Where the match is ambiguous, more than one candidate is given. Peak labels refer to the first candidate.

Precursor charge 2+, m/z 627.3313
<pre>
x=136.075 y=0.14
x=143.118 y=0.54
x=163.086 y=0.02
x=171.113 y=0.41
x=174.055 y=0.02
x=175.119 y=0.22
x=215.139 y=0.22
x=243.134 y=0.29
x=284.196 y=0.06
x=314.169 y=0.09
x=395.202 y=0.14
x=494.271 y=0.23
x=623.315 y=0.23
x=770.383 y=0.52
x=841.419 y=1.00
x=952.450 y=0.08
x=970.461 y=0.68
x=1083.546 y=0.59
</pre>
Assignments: 175.119: y1 +R, 395.202: y3 +GY, 494.271: y4 +V, 623.315: y5 +E, 770.383: y6 +F, 841.419: y7 +A, 970.461: y8 +E, 1083.546: y9 +L, 171.113: b2 +AV, 284.196: b3 +L, 952.450: y8-H2O, 143.118: a2, 215.139: int LE-CO, 243.134: int LE, 314.169: int LEA, 136.075: imm(Y)
Possible sequences:
1) AVLEAFEVGYR (prob. 0.99)
Modified residues: none
Formula: C58H88N14O17
Precursor error: +2.3 ppm
Matched intensity: 99%
Backbone bonds with an ion: 8 of 10
Measured neutral mass: 1252.648 Da
Order not shown by the fragments: A1-V2, G9-Y10

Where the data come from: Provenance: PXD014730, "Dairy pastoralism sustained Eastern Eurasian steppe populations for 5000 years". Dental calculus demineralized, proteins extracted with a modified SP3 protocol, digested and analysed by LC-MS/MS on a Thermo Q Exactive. Recorded for this sample: organism: Homo sapiens (ancient); material: dental calculus; extract: demineralized, SP3 protein extraction. The protease here was trypsin. What were the spectra measured on? Q Exactive.